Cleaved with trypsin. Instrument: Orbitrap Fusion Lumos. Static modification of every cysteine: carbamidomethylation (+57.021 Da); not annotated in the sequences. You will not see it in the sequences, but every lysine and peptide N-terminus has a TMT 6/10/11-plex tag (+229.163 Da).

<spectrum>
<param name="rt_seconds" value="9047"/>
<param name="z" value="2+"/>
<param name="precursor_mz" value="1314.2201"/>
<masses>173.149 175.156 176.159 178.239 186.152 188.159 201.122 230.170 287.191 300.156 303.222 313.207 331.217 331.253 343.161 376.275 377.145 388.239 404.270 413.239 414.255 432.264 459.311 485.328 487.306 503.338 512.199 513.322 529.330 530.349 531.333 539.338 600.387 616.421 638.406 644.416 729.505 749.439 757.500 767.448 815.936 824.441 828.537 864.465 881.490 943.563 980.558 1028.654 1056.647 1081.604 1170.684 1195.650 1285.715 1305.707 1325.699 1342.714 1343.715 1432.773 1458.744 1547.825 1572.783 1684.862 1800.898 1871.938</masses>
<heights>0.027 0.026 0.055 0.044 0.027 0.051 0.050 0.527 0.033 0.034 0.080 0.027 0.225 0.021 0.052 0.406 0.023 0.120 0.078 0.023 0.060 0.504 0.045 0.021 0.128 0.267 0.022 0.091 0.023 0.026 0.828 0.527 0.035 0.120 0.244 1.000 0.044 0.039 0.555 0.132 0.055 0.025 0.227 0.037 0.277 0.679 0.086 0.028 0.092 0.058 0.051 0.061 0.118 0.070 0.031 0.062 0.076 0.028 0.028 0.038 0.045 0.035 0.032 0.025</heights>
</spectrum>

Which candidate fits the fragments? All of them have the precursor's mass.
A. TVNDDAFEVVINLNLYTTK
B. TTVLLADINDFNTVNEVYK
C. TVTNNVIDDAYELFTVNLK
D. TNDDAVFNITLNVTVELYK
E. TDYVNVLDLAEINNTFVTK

Option B. b and y ions that find a matching peak: 3 for A, 21 for B, 3 for C, 3 for D and 2 for E.

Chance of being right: 99%
Assigned peaks: 201.122 [int. TV]; 230.170 [cleaved tag]; 300.156 [int. LAD]; 303.222 [a1]; 331.217 [b1]; 343.161 [int. DIN]; 376.275 [y1]; 377.145 [int. NDF]; 404.270 [a2]; 413.239 [int. LLAD]; 414.255 [b2-H2O]; 432.264 [b2]; 503.338 [a3]; 513.322 [b3-H2O]; 531.333 [b3]; 539.338 [y2]; 616.421 [a4]; 638.406 [y3]; 644.416 [b4]; 729.505 [a5]; 749.439 [y4-H2O]; 757.500 [b5]; 767.448 [y4]; 828.537 [b6]; 864.465 [y5-NH3]; 881.490 [y5]; 943.563 [b7]; 980.558 [y6]; 1028.654 [a8]; 1056.647 [b8]; 1081.604 [y7]; 1170.684 [b9]; 1195.650 [y8]; 1285.715 [b10]; 1305.707 [parent-NH3++]; 1325.699 [y9-NH3]; 1342.714 [y9]; 1343.715 [y9 isotope]; 1432.773 [b11]; 1684.862 [y12]